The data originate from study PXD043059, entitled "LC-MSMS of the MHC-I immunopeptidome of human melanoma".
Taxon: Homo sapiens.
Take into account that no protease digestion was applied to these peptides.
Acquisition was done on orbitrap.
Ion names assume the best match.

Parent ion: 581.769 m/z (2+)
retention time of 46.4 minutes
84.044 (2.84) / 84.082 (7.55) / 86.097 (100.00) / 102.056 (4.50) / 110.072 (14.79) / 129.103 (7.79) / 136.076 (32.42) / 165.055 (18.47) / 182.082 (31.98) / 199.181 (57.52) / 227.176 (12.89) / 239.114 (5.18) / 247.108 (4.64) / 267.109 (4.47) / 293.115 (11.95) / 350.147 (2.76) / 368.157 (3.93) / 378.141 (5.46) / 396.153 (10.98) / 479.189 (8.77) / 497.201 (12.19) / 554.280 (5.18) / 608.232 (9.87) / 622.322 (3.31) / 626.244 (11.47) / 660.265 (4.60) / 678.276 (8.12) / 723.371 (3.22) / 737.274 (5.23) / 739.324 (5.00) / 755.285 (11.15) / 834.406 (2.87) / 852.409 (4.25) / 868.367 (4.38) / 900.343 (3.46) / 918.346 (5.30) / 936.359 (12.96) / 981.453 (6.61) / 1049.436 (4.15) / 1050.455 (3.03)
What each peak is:
m/z 182.082: y1 +Y
m/z 678.276: y5
m/z 936.359: y7 +EE
m/z 1049.436: y8 +L
m/z 227.176: b2 +LL
m/z 622.322: b5 +EEH
m/z 723.371: b6 +T
m/z 852.409: b7 +E
m/z 981.453: b8 +E
m/z 293.115: y2-18
m/z 660.265: y5-18
m/z 918.346: y7-18
m/z 834.406: b7-18
m/z 199.181: a2
m/z 239.114: internal HT
m/z 267.109: internal EH
m/z 350.147: internal EHT-18
m/z 368.157: internal EHT
m/z 378.141: internal EEH-18
m/z 396.153: internal EEH
m/z 497.201: internal EEHT
m/z 84.044: E-18 immonium
m/z 86.097: L/I immonium
m/z 102.056: E immonium
m/z 110.072: H immonium
m/z 136.076: Y immonium
Candidate: LLEEHTEEY [99%]
Mods: none
Elemental formula: C51H75N11O20
Theoretical neutral mass: 1161.5190 Da
Cleavages seen: 7 of 8
Source protein: Coiled-coil and C2 domain-containing protein 2A (CC2D2A, Q9P2K1)
Position in protein: 559-567
Measured neutral mass: 1161.523 Da
Order not shown by the fragments: none